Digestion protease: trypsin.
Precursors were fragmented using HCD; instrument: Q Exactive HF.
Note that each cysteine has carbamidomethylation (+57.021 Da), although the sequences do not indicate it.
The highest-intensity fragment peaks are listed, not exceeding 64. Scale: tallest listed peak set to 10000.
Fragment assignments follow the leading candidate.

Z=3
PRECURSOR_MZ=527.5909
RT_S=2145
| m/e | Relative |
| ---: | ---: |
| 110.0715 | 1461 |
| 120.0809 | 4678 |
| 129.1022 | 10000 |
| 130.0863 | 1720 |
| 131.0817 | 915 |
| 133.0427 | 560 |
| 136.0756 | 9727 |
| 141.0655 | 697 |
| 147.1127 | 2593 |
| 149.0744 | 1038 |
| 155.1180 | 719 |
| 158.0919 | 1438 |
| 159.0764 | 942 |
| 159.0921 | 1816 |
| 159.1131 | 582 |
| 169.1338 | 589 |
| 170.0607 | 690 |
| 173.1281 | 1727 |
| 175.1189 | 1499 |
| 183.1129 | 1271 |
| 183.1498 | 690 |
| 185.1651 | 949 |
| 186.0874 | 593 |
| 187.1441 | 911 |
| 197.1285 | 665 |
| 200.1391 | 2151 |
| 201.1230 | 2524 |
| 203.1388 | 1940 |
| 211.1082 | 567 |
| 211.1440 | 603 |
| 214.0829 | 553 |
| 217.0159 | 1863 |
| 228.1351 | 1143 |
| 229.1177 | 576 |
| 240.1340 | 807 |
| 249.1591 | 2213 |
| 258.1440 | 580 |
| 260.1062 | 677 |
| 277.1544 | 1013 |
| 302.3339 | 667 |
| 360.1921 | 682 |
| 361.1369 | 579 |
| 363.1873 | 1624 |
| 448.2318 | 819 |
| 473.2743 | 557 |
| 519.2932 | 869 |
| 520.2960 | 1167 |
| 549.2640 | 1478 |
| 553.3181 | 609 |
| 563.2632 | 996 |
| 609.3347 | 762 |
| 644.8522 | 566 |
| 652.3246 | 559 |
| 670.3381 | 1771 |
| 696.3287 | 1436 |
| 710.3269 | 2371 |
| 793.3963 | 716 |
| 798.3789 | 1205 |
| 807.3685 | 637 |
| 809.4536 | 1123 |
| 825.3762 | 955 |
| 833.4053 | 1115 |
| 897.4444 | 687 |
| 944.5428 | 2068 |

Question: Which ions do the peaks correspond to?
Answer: 120.0809 imm. F | 129.1022 y1-H2O | 130.0863 y1-NH3 | 147.1127 y1 | 158.0919 a2 | 159.0921 imm. W | 186.0874 b2 | 258.1440 y2-H2O | 363.1873 y3 | 549.2640 y4 | 696.3287 y5 | 807.3685 y6-H2O | 825.3762 y6

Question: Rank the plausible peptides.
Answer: NAAKEELEFWSEK
Certainty: 99%

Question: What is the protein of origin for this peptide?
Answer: Beta adaptin (QR46_1580, A0A132NWF1), residues 10 to 22.